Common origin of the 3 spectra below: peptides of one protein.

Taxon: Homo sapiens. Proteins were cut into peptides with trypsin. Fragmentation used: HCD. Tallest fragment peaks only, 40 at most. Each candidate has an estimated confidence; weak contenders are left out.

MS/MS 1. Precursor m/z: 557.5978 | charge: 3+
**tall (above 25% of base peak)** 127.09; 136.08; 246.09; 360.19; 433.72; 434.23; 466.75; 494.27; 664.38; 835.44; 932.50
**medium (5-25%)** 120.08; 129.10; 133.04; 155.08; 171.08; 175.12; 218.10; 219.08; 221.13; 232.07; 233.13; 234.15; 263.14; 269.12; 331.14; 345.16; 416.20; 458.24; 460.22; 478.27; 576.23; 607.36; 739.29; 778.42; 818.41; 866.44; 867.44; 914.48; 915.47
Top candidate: [+43.0058]-AMVAC[+57.0215]YPGNGLGYVR
Est. probability: 99%
Ion assignments:
175.12  y1
494.27  y4
607.36  y5
664.38  y6
778.42  y7
835.44  y8
932.50  y9
466.75  y9²⁺
246.09  b2
345.16  b3
416.20  b4
576.23  b5
739.29  b6
818.41  y8-NH3
915.47  y9-NH3
458.24  y9-NH3²⁺
218.10  a2
127.09  PG-CO internal
155.08  PG internal
232.07  AC[+57.0215] internal
263.14  YV internal
269.12  PGN internal
331.14  VAC[+57.0215] internal
133.04  Imm-C(cam)
136.08  Imm-Y

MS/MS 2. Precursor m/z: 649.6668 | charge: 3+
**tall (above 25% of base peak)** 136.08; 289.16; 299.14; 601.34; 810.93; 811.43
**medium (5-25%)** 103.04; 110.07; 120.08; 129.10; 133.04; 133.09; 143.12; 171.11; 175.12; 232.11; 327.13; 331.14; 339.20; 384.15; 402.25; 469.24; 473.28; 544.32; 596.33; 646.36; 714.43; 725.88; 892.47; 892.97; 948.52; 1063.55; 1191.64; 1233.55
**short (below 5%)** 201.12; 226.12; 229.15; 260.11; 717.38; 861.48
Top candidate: YYGIC[+57.0215]VKDSFLGAALGGR
Est. probability: 99%
Ion assignments:
175.12  y1
289.16  y3
402.25  y4
473.28  y5
544.32  y6
601.34  y7
714.43  y8
948.52  y10
1063.55  y11
1191.64  y12
596.33  y12²⁺
725.88  y14²⁺
810.93  y16²⁺
892.47  y17²⁺
327.13  b2
384.15  b3
1233.55  b10
299.14  a2
143.12  GI-CO internal
171.11  GI internal
232.11  C[+57.0215]V-CO internal
260.11  C[+57.0215]V internal
331.14  GIC[+57.0215] internal
120.08  Imm-F
133.04  Imm-C(cam)
136.08  Imm-Y
811.43  y16²⁺+i
892.97  y17²⁺+i

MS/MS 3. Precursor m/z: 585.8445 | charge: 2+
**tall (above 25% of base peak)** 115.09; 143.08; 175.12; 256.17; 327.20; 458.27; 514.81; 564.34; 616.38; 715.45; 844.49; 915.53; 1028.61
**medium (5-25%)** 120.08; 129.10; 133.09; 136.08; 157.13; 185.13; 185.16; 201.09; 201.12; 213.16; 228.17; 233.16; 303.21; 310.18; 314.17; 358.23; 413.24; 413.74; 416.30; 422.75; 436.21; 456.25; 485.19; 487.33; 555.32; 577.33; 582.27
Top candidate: [+43.0058]-VLAEVEALKR
Est. probability: 99%
Ion assignments:
175.12  y1
303.21  y2
416.30  y3
487.33  y4
616.38  y5
715.45  y6
358.23  y6²⁺
844.49  y7
422.75  y7²⁺
915.53  y8
458.27  y8²⁺
1028.61  y9
514.81  y9²⁺
143.08  b1
256.17  b2
327.20  b3
456.25  b4
555.32  b5
413.74  y7-H2O²⁺
115.09  a1
228.17  a2
577.33  precursor-NH3²⁺
157.13  LA-CO internal
185.13  LA internal
201.09  AE internal
314.17  LAE internal
413.24  LAEV internal

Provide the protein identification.
Prolyl hydroxylase EGLN2 (EGLN2, Q96KS0).

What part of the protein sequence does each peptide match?
YYGICVKDSFLGAALGGR (188-205), VLAEVEALKR (206-215), AMVACYPGNGLGYVR (282-296).

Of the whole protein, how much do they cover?
That is 43 of 407 residues, so 11%.